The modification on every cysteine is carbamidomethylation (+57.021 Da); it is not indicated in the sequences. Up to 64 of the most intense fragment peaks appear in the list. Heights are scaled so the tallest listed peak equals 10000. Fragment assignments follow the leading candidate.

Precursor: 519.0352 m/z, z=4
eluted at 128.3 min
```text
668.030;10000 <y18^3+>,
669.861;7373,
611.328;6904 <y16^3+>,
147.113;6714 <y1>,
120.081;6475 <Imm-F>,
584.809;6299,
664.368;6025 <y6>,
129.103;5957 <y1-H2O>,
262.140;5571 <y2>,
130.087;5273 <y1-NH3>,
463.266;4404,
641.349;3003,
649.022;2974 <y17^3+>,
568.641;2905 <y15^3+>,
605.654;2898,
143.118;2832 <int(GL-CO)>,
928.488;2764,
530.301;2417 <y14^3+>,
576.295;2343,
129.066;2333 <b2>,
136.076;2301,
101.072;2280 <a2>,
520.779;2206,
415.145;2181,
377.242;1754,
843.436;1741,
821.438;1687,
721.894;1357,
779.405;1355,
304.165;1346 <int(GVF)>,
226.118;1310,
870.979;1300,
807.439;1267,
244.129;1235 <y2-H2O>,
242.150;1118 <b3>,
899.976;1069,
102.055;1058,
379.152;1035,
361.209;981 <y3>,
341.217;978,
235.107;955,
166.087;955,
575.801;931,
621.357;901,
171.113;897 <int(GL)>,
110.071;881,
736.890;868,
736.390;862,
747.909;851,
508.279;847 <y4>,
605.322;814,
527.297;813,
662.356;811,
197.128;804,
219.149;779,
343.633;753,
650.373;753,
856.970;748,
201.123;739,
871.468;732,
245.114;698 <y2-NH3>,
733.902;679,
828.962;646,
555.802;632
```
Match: AGLQDGDRVLRIN[+0.9840]GVFVDK (prob. 95%)
Molecular formula: C90H149N27O29
Precursor mass error: +4.9 ppm
Share of listed intensity explained: 52%
Protein match: Na(+)/H(+) exchange regulatory cofactor NHE-RF3 (PDZK1, Q5T2W1)
Location: 47-65
Organism: Homo sapiens
Order not fixed by the main ion series: G6-N13, G14-V15

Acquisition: The analysed material came from Homo sapiens. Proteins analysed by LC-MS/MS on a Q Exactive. The sample: method: Q Exactive, LC-MS/MS. Protein cleavage by trypsin. Frag. method: HCD.